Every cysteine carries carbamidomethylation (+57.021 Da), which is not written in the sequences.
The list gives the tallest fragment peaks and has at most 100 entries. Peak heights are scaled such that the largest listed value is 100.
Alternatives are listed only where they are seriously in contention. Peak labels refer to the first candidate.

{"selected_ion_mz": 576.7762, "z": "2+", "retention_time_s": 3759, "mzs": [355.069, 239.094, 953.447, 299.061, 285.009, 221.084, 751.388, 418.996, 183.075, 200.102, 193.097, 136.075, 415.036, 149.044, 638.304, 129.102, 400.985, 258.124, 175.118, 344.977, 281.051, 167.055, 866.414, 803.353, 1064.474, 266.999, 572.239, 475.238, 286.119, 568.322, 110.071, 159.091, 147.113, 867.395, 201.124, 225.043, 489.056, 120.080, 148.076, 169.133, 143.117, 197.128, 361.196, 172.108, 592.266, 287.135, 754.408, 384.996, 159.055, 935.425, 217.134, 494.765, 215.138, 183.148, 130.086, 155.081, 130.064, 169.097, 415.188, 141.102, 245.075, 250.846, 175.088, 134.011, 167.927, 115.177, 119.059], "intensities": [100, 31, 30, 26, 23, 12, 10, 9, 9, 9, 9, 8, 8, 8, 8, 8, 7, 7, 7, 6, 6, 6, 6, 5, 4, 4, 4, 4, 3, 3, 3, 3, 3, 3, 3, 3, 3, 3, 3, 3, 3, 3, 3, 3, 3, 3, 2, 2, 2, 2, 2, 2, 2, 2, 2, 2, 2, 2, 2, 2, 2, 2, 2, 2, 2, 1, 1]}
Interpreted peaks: 136.075 Y immonium | 159.091 W immonium | 172.108 a2 | 175.118 y1 | 183.075 b2-17 | 200.102 b2 | 287.135 b3 | 361.196 y2 | 475.238 y3 | 638.304 y4 | 751.388 y5 | 866.414 y6 | 953.447 y7 | 1064.474 y8-17
Match: AQSDLYNWR, 0.99
Chemical formula: C51H73N15O16
Calculated mass: 1151.5360 Da
Matched intensity: 23%
Cleavages seen: 7 of 8
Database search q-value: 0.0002
Residues whose order the peaks leave open: A1-Q2

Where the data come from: Sample from Arabidopsis thaliana. The study asks how blue light intensity reaches the Arabidopsis circadian clock, showing that CRY2 binds the clock protein PRR9 and limits its phosphorylation. Immunoprecipitation-mass spectrometry of PRR9-GFP from blue-light-exposed transgenic seedlings, in biological replicates, was used to map in vivo PRR9 phosphorylation sites. Conditions of this sample: genotype: PRR9:PRR9-GFP transgenic; material: seedlings; treatment: blue light 40 µmol m-2 s-1; time: 5 h blue light from ZT0 (ZT5); medium: MS medium with 3% sucrose; extract: GFP-Trap immunoprecipitation of PRR9-GFP, on-bead trypsin digest. enzyme=trypsin. Acquisition details: instrument Orbitrap Fusion Lumos, fragmentation HCD.